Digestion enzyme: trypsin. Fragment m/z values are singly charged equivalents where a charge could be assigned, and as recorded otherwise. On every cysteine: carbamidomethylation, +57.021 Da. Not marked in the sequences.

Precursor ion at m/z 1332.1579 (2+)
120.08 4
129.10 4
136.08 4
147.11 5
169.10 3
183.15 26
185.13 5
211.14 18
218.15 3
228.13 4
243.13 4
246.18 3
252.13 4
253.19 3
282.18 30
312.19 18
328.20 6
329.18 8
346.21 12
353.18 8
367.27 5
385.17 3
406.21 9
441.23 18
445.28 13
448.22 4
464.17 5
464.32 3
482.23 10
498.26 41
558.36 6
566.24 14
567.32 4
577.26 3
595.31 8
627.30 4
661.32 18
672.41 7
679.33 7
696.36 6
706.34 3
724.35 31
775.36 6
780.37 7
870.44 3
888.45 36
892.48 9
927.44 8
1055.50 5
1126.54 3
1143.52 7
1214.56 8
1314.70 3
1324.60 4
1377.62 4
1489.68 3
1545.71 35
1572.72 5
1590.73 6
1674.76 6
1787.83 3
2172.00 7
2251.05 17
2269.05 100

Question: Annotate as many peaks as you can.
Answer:
mz,ion
147.11,y1
246.18,y2
406.21,y3
566.24,y4
679.33,y5
780.37,y6
927.44,y7
1143.52,y9
1214.56,y10
1377.62,y11
1545.71,y13
1674.76,y14
1787.83,y15
2172.00,y19
2269.05,y20
185.13,b2
282.18,b3
129.10,y1-H2O
2251.05,y20-H2O
169.10,internal AP
183.15,internal PL-CO
211.14,internal PL
243.13,internal EL
252.13,internal PPG
353.18,internal PPGT
385.17,internal PGTE
482.23,internal PPGTE
498.26,internal PGTEL
595.31,internal PPGTEL
627.30,internal PGTELE
120.08,imm F
136.08,imm Y

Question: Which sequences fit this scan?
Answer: LAPLPPGTELEPAYASEFTLCCVK
Confidence: very strong, 99%
Other candidates: n/a

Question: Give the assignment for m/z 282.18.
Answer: The signal at m/z 282.18 corresponds to b3, namely the first 3 residues (LAP), charge 1+.

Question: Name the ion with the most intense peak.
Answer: The ion y20 accounts for m/z 2269.05: the last 20 residues (PPGTELEPAYASEFTLCCVK), charge 1+.

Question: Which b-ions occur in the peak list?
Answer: b2 and b3.

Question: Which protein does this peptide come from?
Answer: Staphylococcal nuclease domain-containing protein 1 (LOC118268879, A0A9R0D4D9, Spodoptera frugiperda), residues 764 to 787.